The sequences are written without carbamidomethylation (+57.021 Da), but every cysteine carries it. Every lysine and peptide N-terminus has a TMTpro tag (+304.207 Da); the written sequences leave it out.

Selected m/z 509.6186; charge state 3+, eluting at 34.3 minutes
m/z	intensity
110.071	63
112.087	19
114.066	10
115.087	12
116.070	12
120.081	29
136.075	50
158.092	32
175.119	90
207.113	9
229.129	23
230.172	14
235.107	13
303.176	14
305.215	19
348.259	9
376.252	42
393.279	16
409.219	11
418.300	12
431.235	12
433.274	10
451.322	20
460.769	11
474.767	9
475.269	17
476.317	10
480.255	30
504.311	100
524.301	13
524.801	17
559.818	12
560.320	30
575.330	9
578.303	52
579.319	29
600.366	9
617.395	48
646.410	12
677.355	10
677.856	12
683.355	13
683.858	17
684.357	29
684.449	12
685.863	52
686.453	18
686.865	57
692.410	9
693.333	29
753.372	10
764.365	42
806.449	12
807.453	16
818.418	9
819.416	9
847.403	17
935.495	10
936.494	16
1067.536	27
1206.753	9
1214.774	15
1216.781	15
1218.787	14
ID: RMENLVAYAR
Estimated confidence: confident, 99%
Modified residues: only the fixed ones | Chemical formula: C60[13C]7H112N18[15N]2O18S | Error: -1.3 ppm | Bond coverage: 7 of 9
Labelled peaks:
| m/z | ion |
|---|---|
| 175.119 | y1 |
| 409.219 | y3 |
| 480.255 | y4 |
| 579.319 | y5 |
| 692.410 | y6 |
| 806.449 | y7 |
| 935.495 | y8 |
| 474.767 | b5^2 |
| 524.301 | b6^2 |
| 559.818 | b7^2 |
| 158.092 | y1-NH3 |
| 229.129 | y2-NH3 |
| 575.330 | b2-NH3 |
| 818.418 | b4-NH3 |
| 112.087 | immonium R-NH3 |
| 136.075 | immonium Y |
| 305.215 | cleaved tag |
| 524.801 | b6^2 isotope |

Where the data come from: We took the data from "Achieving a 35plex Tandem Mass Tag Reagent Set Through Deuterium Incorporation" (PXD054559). Sample organism: Homo sapiens. Proteins were digested with trypsin. The fragmentation method was HCD.